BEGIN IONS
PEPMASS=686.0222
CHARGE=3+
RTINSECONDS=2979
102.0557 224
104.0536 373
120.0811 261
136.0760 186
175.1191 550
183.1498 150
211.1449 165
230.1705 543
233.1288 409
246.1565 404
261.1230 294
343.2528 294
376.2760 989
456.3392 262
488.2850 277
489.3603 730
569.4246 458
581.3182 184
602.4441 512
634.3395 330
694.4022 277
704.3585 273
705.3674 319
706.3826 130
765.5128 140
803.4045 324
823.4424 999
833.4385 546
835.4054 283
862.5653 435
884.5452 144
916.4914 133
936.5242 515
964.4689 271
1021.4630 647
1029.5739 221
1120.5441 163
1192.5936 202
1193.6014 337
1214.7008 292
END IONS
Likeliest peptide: [TMT6plex]-YTSIELVGEMSEVVDR
Estimated confidence: 99%
Also possible: -
PTMs: a TMT 6/10/11-plex tag on the N-terminus
Theoretical neutral mass: 2055.0397 Da
Matched intensity: 39%
Protein match: Transportin 3 (Tnpo3, D4AAM0)
Neutral mass: 2055.045 Da
Order not fixed by the main ion series: Y1-S3, G8-E9, S11-E12, V13-D15
Peak annotations:
175.1191 y1+ +R
488.2850 y4+ +VVD
704.3585 y6+ +SE
835.4054 y7+ +M
1021.4630 y9+ +GE
1120.5441 y10+ +V
581.3182 b3+ +[TMT6plex]-YTS
694.4022 b4+ +I
823.4424 b5+ +E
936.5242 b6+ +L
102.0557 E immonium
104.0536 M immonium
136.0760 Y immonium
230.1705 intact tag
Probably co-isolated: [TMT6plex]-FEQAQMLDPYLIK[TMT6plex], charge 3, m/z 685.39; its peaks: y1+ 376.2760, y2+ 489.3603, y3+ 602.4441, b3+ 634.3395, y4+ 765.5128, b5+ 833.4385, y5+ 862.5653, b8+ 1192.5936

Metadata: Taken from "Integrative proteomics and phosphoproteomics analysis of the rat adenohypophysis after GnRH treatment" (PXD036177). The biological material was derived from Rattus norvegicus. Conditions of this sample: material: adenohypophysis; multiplexed conditions: negative control and GnRH (gonadorelin) treated. The protein sample was treated with trypsin for digestion. Note that the data were acquired on Q Exactive HF with HCD fragmentation.